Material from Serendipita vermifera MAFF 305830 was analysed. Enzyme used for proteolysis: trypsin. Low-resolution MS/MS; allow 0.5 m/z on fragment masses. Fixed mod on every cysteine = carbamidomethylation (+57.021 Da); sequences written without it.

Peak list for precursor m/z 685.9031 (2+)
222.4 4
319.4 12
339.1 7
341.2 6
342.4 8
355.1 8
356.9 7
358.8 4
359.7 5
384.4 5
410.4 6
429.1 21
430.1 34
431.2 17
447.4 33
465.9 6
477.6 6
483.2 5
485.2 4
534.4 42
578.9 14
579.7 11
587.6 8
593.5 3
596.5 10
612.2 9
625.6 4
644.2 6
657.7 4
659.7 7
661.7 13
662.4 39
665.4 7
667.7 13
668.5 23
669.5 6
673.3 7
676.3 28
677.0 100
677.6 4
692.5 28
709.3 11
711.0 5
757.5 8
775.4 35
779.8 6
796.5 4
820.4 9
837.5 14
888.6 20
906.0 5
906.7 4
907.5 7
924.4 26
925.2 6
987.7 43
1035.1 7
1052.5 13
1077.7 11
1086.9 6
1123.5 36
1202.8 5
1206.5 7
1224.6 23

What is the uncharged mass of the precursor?
1369.792 Da [(m/z − 1.00728) × 2].

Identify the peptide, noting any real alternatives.
GNLVVLLQSQATK (very strong)

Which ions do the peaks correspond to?
319.4: y3; 384.4: b4; 447.4: y4; 483.2: b5; 534.4: y5; 596.5: b6; 644.2: y6-H2O; 662.4: y6; 677.0: prec-H2O 2+; 692.5: b7-NH3; 709.3: b7; 757.5: y7-H2O; 775.4: y7; 820.4: b8-NH3; 837.5: b8; 888.6: y8; 906.7: b9-H2O; 907.5: b9-NH3; 924.4: b9; 987.7: y9; 1052.5: b10; 1123.5: b11; 1224.6: b12

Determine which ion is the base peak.
The peak at m/z 677.0 belongs to prec-H2O 2+, i.e. the whole peptide after loss of water.

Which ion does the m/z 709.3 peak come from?
Peak m/z 709.3 -> b7: the first 7 residues (GNLVVLL), charge 1+.

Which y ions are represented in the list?
y3, y4, y5, y6, y7, y8 and y9.

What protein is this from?
GMC oxidoreductase (M408DRAFT_14623, A0A0C3BIX6), residues 264 to 276.